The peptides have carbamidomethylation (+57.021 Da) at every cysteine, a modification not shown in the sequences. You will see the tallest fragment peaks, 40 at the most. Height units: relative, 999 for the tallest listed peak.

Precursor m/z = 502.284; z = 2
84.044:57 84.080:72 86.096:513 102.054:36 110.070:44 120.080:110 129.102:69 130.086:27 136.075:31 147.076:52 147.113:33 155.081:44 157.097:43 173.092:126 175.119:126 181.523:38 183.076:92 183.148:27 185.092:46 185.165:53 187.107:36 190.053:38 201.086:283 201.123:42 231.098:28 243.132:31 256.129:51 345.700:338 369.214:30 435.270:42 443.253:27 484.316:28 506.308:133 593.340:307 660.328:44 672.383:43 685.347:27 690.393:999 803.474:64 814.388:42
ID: EALPSAIFR (99%)
Molecular formula: C46H74N12O13; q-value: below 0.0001
Interpreted peaks:
84.044 57 imm(E-H2O)
84.080 72 unknown
86.096 513 imm(L/I)
102.054 36 a1
110.070 44 unknown
120.080 110 imm(F)
129.102 69 unknown
130.086 27 unknown
136.075 31 unknown
147.076 52 unknown
147.113 33 unknown
155.081 44 unknown
157.097 43 internal PS-CO
173.092 126 a2
175.119 126 y1
181.523 38 unknown
183.076 92 b2-H2O
183.148 27 unknown
185.092 46 internal PS
185.165 53 unknown
187.107 36 unknown
190.053 38 unknown
201.086 283 b2
201.123 42 unknown
231.098 28 unknown
243.132 31 unknown
256.129 51 internal PSA
345.700 338 y6 2+
369.214 30 internal ALPS
435.270 42 y3
443.253 27 unknown
484.316 28 unknown
506.308 133 y4
593.340 307 y5
660.328 44 unknown
672.383 43 y6-H2O
685.347 27 unknown
690.393 999 y6
803.474 64 y7
814.388 42 unknown

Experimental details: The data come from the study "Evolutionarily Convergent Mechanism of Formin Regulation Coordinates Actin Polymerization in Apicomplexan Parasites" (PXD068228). Organism(s): Toxoplasma gondii ME49. The sample: strain: ME49; extract: in-gel tryptic digest. enzyme=trypsin. The instrument used was Orbitrap Eclipse.